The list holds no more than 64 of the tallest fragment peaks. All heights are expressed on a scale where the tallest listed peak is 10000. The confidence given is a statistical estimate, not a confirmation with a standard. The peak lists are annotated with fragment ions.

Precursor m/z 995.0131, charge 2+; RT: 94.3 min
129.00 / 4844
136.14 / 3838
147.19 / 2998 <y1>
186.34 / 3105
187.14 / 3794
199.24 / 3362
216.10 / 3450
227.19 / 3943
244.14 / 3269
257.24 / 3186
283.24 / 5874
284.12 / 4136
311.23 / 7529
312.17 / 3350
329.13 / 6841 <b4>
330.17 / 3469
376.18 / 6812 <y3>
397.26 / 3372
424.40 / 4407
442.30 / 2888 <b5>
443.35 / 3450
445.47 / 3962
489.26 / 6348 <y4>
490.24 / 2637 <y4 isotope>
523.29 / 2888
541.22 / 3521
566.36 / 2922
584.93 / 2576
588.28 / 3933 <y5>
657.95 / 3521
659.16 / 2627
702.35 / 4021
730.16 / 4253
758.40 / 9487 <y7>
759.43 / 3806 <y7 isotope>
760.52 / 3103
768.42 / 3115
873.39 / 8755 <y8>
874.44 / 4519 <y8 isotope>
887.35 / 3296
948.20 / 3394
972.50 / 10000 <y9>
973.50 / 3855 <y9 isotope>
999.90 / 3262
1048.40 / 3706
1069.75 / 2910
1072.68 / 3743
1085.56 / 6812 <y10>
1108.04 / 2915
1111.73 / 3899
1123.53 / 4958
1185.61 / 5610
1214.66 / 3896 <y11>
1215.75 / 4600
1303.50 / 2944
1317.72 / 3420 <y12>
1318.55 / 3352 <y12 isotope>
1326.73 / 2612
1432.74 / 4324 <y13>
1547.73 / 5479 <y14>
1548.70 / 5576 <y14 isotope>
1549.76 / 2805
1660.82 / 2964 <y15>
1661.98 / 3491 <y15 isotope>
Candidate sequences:
1. LGGTIDDCELVDGLVLTQK, probability 99%
Formula: C85H145N21O31S | Monoisotopic mass: 1988.0136 Da | Precursor error: -1.0 ppm

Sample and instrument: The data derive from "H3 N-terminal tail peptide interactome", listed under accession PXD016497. The specimen is from Xenopus laevis. Recorded for this sample: material: egg extract; extract: biotinylated H3.3 N-terminal tail peptide pull-down, streptavidin beads. Protease: trypsin. MS instrument: Orbitrap Fusion | fragmentation: HCD. Expect fragment mass errors of up to 0.5 m/z.